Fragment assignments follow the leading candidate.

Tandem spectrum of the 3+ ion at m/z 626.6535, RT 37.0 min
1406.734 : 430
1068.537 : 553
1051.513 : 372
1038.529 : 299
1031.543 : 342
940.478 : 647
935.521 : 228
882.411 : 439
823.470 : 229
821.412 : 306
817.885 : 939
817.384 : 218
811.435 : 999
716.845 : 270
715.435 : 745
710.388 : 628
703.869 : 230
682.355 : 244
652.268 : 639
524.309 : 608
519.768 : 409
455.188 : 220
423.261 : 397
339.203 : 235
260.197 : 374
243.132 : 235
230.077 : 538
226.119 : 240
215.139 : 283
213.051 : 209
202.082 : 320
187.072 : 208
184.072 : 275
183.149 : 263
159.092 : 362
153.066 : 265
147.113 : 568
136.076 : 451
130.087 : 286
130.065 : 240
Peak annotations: [(811.435, "y6"), (940.478, "y7"), (710.388, "y5"), (524.309, "y4"), (147.113, "y1"), (1068.537, "y8"), (230.077, "b2"), (136.076, "Imm-Y"), (1406.734, "y11"), (423.261, "y3"), (260.197, "y2"), (1051.513, "y8-NH3"), (159.092, "Imm-W"), (202.082, "a2"), (130.087, "y1-NH3"), (682.355, "b6"), (339.203, "int(PLQ)"), (703.869, "y11^2"), (455.188, "b4-NH3"), (213.051, "b2-NH3")]
Assignment: NDNKPLQQETWTYLK - almost certain
Precursor error: +3.6 ppm
Matched intensity: 55%
Backbone bonds with an ion: 11 of 14
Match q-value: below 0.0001
Measured neutral mass: 1876.939 Da

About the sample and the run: Source organism: Photorhabdus laumondii. Digestion: trypsin. These spectra were measured on Q Exactive.